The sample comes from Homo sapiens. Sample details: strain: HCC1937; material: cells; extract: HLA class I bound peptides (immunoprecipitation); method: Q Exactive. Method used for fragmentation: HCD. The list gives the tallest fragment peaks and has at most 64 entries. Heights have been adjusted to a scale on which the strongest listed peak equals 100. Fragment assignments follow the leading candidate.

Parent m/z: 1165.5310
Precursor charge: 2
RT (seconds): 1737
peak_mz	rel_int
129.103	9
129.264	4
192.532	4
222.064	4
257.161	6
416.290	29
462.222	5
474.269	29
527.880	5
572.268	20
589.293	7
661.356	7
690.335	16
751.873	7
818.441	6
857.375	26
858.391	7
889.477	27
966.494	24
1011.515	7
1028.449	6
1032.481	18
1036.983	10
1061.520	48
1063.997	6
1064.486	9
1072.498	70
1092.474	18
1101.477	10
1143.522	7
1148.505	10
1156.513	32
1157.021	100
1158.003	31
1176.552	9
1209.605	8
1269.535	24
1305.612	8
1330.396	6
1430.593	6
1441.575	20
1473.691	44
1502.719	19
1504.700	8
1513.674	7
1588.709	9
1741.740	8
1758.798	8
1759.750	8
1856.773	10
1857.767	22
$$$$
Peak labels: 1157.021 (precursor-NH3(2+)), 1072.498 (y21(2+)), 1061.520 (y10), 1473.691 (y14), 1156.513 (precursor-H2O(2+)), 474.269 (y4), 889.477 (y8), 857.375 (b9), 1269.535 (b13), 572.268 (b6), 1441.575 (b15), 1092.474 (b22(2+)), 690.335 (y6), 1036.983 (y20(2+)), 1856.773 (b19), 129.103 (y1-H2O), 1176.552 (y11), 1758.798 (y17), 1741.740 (b18), 1305.612 (y12), 589.293 (y5), 257.161 (y2-H2O), 1063.997 (y21-NH3(2+)), 818.441 (y7), 1028.449 (b21(2+))
Hits:
* ADAGKEGNNPAEN[Deamidated]GDAKTDQAQK: 0.99
Modifications: deamidation on N13
Theoretical neutral mass: 2329.0418 Da
Matched intensity: 67%
Cleavages seen: 14 of 22
Protein's organism: Homo sapiens
Measured neutral mass: 2329.047 Da